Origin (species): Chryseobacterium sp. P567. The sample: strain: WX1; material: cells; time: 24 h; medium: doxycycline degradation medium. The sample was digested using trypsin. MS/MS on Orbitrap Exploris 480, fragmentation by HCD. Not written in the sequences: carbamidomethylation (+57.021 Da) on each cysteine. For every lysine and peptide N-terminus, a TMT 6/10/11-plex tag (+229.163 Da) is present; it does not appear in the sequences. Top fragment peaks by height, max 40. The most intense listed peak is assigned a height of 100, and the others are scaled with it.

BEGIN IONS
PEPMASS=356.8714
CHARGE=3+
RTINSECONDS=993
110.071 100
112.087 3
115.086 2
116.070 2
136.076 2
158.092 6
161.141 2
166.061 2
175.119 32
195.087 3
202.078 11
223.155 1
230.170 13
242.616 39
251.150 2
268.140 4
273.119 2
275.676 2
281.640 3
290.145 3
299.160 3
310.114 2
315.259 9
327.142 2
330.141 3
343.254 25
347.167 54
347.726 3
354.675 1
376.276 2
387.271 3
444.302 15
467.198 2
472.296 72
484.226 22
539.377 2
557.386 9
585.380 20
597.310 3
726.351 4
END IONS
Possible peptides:
- LEIHGDR, probability 0.50
- LELHGDR, probability 0.50
Leucine and isoleucine cannot be told apart here.
Ion assignments (first sequence): y1 (175.119), y2 (290.145), y3 (347.167), y4 (484.226), y4²⁺ (242.616), y5 (597.310), y5²⁺ (299.160), y6 (726.351), b1 (343.254), b2 (472.296), b3 (585.380), y1-NH3 (158.092), y2-NH3 (273.119), y3-NH3 (330.141), y4-NH3 (467.198), y6-H2O²⁺ (354.675), a1 (315.259), a2 (444.302), a3 (557.386), HG internal (195.087), IH-CO internal (223.155), IH internal (251.150), HGD internal (310.114), H immonium (110.071), R-NH3 immonium (112.087), tag ion (230.170)